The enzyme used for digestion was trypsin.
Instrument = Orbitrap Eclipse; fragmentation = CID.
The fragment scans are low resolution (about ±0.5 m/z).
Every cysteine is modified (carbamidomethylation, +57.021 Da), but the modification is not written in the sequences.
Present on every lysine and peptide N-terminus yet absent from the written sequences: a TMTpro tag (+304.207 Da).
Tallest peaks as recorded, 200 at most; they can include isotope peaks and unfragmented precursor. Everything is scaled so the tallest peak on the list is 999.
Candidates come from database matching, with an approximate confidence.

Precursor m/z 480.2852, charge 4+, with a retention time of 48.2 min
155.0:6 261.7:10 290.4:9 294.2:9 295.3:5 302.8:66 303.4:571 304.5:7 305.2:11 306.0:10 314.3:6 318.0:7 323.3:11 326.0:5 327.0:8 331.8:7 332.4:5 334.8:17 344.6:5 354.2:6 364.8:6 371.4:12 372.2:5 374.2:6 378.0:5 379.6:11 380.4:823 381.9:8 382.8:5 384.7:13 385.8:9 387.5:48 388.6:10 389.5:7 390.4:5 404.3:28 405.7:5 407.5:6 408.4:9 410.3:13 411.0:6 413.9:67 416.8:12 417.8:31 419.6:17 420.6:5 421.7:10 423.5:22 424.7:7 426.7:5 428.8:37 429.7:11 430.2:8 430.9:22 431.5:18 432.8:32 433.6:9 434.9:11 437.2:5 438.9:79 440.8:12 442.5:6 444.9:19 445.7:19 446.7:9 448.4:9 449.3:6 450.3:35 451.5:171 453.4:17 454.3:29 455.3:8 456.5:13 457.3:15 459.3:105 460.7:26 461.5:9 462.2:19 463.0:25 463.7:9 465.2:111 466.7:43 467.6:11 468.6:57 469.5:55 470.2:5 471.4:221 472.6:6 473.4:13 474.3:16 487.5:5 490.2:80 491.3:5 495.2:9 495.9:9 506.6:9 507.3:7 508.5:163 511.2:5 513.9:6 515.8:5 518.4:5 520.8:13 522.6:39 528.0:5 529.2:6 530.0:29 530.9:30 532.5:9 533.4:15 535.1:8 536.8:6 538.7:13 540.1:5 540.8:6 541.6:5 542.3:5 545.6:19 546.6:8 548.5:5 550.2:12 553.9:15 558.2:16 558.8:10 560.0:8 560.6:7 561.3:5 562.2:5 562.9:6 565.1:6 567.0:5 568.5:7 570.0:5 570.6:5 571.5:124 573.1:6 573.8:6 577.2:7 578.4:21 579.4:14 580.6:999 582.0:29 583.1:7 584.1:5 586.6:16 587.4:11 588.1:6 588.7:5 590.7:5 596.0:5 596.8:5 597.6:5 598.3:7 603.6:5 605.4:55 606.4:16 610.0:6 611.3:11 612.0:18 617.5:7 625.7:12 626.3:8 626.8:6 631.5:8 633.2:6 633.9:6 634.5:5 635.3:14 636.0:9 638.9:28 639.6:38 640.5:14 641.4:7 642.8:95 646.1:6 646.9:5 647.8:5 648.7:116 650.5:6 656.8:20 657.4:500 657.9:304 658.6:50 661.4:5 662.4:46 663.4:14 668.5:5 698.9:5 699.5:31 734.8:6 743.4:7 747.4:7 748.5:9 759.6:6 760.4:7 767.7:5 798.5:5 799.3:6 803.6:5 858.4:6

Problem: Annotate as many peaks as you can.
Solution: 451.5 y1 +K, 508.5 y2 +G, 605.4 y3 +P, 303.4 y3(2+), 662.4 y4 +G, 380.4 y5(2+) +P, 430.9 y6(2+) +T, 530.0 b6(2+), 580.6 b7(2+) +T, 657.4 b9(2+) +PG, 648.7 b9-H2O(2+), 571.5 b7-H2O(2+) or b2-H2O, 606.4 y3+i, 663.4 y4+i

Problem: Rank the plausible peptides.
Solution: RQVCPLTPGPGK
Probability correct: 98%

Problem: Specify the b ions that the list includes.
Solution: b6, b7 and b9.